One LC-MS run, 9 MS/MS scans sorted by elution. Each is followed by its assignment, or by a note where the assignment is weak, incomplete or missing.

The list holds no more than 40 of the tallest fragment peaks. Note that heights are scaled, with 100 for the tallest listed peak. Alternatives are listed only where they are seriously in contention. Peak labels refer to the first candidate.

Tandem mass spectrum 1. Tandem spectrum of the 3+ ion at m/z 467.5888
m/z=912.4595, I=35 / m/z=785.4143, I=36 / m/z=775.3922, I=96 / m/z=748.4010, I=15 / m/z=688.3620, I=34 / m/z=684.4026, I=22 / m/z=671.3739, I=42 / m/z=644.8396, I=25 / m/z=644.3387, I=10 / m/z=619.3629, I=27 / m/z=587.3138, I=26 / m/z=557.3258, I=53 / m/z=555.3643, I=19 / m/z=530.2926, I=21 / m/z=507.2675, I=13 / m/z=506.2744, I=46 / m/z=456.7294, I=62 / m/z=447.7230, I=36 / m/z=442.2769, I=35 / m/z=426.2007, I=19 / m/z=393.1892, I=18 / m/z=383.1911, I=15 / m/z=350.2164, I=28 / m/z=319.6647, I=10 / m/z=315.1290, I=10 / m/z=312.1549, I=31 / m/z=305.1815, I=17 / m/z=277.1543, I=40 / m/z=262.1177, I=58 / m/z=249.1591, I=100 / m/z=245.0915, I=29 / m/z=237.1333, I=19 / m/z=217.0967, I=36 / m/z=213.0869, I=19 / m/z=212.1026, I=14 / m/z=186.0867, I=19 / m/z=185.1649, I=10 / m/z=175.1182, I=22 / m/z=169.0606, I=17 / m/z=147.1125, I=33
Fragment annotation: -
Proposed sequence: unassigned

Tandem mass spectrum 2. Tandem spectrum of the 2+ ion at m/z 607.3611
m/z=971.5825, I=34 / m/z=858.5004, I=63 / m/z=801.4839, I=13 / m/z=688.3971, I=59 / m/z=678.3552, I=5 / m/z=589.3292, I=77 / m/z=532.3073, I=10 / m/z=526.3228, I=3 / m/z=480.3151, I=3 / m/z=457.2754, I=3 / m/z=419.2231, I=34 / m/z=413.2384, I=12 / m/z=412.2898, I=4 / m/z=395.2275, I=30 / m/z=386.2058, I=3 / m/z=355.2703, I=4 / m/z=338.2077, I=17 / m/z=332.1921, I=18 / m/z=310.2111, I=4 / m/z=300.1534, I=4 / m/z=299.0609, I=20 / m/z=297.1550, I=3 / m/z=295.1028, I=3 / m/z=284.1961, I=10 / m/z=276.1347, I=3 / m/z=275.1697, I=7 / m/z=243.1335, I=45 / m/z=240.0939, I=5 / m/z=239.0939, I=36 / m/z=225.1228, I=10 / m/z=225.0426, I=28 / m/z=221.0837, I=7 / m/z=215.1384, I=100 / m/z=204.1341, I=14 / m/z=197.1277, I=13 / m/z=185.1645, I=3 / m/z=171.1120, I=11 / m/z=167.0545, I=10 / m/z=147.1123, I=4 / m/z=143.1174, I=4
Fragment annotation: -
Proposed sequence: unknown

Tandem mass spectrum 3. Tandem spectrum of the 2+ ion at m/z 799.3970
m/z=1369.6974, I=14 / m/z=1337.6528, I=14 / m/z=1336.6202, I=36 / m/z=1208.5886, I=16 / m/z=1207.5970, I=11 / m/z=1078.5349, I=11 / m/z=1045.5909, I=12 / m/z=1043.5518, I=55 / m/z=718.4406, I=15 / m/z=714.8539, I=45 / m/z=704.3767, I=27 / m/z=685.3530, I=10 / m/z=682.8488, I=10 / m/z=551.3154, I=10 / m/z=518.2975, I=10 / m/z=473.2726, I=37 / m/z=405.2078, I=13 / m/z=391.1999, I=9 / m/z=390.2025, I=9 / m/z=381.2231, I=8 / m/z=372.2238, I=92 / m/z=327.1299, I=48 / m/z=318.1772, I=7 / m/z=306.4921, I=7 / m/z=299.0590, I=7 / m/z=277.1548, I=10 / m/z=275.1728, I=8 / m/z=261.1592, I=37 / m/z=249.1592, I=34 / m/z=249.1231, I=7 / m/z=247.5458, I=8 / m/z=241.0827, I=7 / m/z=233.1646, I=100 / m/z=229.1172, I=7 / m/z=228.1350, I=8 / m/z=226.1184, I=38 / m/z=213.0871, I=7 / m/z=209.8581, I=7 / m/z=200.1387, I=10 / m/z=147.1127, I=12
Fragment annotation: {"y1 +K": 147.1127, "y2 +Q": 275.1728, "y3 +P": 372.2238, "y4 +T": 473.2726, "y9": 1078.5349, "y10 +E": 1207.5970, "y11 +E": 1336.6202, "b2 +FL": 261.1592, "b3 +E": 390.2025, "a2": 233.1646, "int PQ": 226.1184}
Proposed sequence: FLEEETDFLTPQK via the M+1 peak
Match confidence: 0.99
Calculated monoisotopic mass: 1595.7719 Da
Cleavages seen: 7 of 12

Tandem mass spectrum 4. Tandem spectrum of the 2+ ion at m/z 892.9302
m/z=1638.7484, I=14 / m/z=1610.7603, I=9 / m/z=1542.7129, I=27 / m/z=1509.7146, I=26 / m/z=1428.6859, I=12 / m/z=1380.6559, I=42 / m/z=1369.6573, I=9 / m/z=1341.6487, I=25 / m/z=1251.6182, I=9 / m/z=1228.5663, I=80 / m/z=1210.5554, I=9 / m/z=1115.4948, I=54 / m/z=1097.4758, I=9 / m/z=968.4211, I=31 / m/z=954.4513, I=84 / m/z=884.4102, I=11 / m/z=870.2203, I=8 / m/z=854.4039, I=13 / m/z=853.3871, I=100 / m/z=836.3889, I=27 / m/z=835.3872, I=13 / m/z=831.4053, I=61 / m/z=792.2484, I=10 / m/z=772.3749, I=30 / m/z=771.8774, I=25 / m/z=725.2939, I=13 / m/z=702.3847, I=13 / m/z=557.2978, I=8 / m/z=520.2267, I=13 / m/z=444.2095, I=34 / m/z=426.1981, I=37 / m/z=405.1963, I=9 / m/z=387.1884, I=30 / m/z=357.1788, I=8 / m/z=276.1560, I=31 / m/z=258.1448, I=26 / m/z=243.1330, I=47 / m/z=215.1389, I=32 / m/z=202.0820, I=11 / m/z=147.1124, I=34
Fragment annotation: {"y1 +K": 147.1124, "y2 +E": 276.1560, "y3 +E": 405.1963, "y4 +D": 520.2267, "y7 +PTL": 831.4053, "y8 +D[Cation:Na]": 968.4211, "y9 +F": 1115.4948, "y10 +L": 1228.5663, "y11 +I": 1341.6487, "y12 +S": 1428.6859, "y13 +N": 1542.7129, "y13^2": 771.8774, "y14^2 +E": 836.3889, "b2 +IE": 243.1330, "b3 +N": 357.1788, "b4 +S": 444.2095, "b5 +I": 557.2978, "b8 +LFD[Cation:Na]": 954.4513, "b12": 1380.6559, "b13 +E": 1509.7146, "b14 +E": 1638.7484, "y2-18": 258.1448, "y3-18": 387.1884, "y9-18": 1097.4758, "y10-18": 1210.5554, "b4-18": 426.1981, "a2": 215.1389, "a14": 1610.7603, "prec-17^2": 884.4102, "int NS": 202.0820, "y13^2 13C": 772.3749}
Proposed sequence: IENSILFDPTLDEEK with a sodium ion in place of a proton (+21.982 Da); the site is not settled
Match confidence: 0.90

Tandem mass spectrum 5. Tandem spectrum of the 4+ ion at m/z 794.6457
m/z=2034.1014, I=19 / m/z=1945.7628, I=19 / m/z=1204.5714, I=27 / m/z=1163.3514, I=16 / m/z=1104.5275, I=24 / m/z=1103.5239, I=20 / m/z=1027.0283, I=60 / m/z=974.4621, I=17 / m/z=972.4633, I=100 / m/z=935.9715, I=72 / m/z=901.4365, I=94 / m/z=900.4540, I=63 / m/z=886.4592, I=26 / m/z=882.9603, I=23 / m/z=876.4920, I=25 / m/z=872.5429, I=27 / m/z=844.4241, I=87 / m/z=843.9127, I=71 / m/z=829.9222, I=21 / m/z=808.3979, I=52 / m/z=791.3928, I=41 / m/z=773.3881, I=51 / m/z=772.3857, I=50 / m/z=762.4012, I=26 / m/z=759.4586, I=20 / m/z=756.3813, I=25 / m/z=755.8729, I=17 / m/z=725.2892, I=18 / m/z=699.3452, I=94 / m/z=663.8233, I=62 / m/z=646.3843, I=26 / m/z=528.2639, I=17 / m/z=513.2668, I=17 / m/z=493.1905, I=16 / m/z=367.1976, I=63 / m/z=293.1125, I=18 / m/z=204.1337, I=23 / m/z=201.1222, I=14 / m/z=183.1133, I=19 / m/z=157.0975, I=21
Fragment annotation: {"y2 +GK": 204.1337, "y3 +Y": 367.1976, "y6 +YEI": 772.3857, "y7 +E": 901.4365, "y8 +A": 972.4633, "y9 +M": 1103.5239, "y10 +T": 1204.5714, "b16^2": 808.3979, "b17^2 +A": 843.9127, "b18^2 +L": 900.4540, "b19^2 +A": 935.9715, "b21-18^2": 1027.0283, "int GV": 157.0975, "int VT-18": 183.1133, "int VT": 201.1222, "int EY": 293.1125, "int AEYE": 493.1905, "y6 13C": 773.3881, "y9 13C": 1104.5275}
Proposed sequence: AAFPGVTSSHHLHAMAALAVTMAEYEIYGK via the M+2 peak
Match confidence: 0.90
Calculated monoisotopic mass: 3172.5474 Da
Cleavages seen: 11 of 29

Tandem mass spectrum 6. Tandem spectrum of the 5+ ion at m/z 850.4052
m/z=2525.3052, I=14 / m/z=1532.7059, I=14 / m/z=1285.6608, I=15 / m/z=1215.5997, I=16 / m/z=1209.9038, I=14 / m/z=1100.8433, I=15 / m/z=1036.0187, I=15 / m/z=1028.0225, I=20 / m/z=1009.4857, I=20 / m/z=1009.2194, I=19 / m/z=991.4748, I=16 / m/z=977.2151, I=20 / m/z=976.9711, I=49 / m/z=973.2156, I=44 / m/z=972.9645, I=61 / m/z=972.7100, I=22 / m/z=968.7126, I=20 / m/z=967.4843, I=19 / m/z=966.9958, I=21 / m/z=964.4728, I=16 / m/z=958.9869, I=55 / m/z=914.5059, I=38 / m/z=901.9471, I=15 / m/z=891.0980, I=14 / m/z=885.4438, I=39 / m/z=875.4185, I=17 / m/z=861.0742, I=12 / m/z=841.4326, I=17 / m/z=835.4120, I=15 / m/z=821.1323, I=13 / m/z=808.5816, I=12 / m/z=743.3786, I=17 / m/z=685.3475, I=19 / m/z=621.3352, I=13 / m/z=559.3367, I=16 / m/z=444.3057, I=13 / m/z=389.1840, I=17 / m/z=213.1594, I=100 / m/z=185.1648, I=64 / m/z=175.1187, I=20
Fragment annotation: {"y1 +R": 175.1187, "y3 +IR": 444.3057, "y4 +D": 559.3367, "y16^2": 958.9869, "y17^3 +H": 685.3475, "b2 +VL": 213.1594, "a2": 185.1648, "int PYQ": 389.1840}
Proposed sequence: VLMPYQLSHTDMYAEADDLHFVNNAAIQQAWDDIRR via the M+1 peak
Match confidence: 0.30
Also possible: VLMPYQ[Deamidated]LSHTDMYAEADDLHFVNNAAIQQAWDDIRR (0.20)
A deamidated peptide is hard to tell from a heavier isotope of the unmodified one.

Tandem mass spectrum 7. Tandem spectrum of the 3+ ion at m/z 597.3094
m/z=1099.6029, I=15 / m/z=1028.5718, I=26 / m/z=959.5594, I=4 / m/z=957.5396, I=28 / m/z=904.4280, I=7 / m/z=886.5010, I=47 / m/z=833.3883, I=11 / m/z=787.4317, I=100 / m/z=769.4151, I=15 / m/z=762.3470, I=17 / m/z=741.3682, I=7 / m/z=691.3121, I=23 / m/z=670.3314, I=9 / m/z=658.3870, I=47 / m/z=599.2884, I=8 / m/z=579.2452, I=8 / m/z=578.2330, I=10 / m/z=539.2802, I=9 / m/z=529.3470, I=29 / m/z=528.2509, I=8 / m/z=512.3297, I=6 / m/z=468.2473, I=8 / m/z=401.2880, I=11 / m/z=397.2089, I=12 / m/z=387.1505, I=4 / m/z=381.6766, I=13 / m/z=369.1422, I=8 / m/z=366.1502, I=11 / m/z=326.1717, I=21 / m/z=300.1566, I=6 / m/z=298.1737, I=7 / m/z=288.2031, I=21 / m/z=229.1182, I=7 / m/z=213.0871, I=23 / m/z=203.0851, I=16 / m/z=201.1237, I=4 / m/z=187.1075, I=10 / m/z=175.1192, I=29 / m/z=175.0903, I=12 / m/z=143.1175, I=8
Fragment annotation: -
Proposed sequence: none found

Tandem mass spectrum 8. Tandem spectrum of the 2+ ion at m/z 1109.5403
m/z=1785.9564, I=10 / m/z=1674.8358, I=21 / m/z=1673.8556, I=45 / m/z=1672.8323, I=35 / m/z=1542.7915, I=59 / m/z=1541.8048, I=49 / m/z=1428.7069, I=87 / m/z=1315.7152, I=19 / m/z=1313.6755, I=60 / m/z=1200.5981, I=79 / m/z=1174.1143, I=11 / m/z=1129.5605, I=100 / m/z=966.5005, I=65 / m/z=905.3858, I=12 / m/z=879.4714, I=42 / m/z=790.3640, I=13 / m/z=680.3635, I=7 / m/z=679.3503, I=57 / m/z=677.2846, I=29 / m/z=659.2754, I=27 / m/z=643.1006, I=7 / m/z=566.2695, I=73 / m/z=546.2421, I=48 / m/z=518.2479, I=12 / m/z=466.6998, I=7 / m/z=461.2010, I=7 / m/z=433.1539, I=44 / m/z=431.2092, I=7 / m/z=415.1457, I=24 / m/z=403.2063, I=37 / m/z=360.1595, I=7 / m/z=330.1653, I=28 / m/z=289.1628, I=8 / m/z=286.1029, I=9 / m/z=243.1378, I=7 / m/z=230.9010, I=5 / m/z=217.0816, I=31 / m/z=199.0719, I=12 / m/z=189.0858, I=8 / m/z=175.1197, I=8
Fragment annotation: -
Proposed sequence: none found

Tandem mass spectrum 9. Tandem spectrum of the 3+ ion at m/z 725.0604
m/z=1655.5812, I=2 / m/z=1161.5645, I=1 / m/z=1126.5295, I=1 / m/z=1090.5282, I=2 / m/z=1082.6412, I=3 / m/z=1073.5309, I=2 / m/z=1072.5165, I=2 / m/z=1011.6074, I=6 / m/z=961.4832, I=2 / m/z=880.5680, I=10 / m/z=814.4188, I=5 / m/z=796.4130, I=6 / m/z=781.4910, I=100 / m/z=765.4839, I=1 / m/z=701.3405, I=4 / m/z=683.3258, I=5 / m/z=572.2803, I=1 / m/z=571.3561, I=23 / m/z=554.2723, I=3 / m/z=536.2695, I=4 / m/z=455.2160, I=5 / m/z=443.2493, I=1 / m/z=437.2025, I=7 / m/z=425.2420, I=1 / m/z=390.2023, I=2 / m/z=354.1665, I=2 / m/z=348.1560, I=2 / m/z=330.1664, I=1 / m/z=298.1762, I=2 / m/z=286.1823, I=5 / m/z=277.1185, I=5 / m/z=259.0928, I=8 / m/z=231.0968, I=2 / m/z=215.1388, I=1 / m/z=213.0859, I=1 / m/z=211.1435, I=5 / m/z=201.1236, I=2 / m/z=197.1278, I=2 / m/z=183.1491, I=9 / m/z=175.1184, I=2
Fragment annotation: {"y1 +R": 175.1184, "y5": 571.3561, "y5^2": 286.1823, "y7 +PI": 781.4910, "y8 +V": 880.5680, "y9 +M": 1011.6074, "y10 +A": 1082.6412, "b2 +EE": 259.0928, "b6": 701.3405, "b7 +L": 814.4188, "b8 +F": 961.4832, "b9 +E": 1090.5282, "b10 +A": 1161.5645, "b3-18": 354.1665, "b4-18": 455.2160, "b6-18": 683.3258, "b7-18": 796.4130, "b9-18": 1072.5165, "a2": 231.0968, "int PI-28": 183.1491, "int VP": 197.1278, "int TV": 201.1236, "int PI": 211.1435, "int IT": 215.1388, "int FE": 277.1185, "int PVT": 298.1762, "int TVE": 330.1664, "int FEA": 348.1560, "int ELF": 390.2023, "int EITV": 443.2493}
Proposed sequence: EEITVELFEAMVPIPVTVR via the M+1 peak
Match confidence: 0.99
Calculated monoisotopic mass: 2171.1548 Da
Cleavages seen: 10 of 18

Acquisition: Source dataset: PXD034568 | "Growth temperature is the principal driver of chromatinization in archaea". Recorded for this sample: organism: Methanomassiliicoccus luminyensis; strain: DSM 25720; material: cells; extract: whole cell extract; time: 10 days growth. Digested with trypsin. The fragmentation method was HCD, and the measurements were made on Q Exactive.